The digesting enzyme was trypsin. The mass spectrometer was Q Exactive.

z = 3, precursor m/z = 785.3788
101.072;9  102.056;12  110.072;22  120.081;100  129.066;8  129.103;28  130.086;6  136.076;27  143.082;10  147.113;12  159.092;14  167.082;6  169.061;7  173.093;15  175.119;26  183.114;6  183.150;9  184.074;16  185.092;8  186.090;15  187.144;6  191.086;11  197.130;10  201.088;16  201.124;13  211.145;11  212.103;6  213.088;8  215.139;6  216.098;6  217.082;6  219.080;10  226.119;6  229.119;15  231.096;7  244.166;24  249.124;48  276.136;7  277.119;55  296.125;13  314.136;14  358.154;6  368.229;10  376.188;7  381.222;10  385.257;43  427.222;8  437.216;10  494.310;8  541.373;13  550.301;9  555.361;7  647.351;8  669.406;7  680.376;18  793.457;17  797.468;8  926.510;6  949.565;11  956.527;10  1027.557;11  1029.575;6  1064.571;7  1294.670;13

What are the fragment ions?
y1 147.11 | y2 244.17 | y3 381.22 | y4 494.31 | y6 680.38 | y7 793.46 | y10 1064.57 | y12 1294.67 | b2 277.12 | b3 376.19 | y1-H2O 129.10 | y1-NH3 130.09 | a2 249.12 | internal-EPS-H2O 296.13 | internal-EPS 314.14 | internal-PSEI 427.22 | internal-GELH 437.22 | immonium E 102.06 | immonium H 110.07 | immonium F 120.08

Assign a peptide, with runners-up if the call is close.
{"FEVEEPSEITEDGVLGELHPK": "fairly high, 90%"}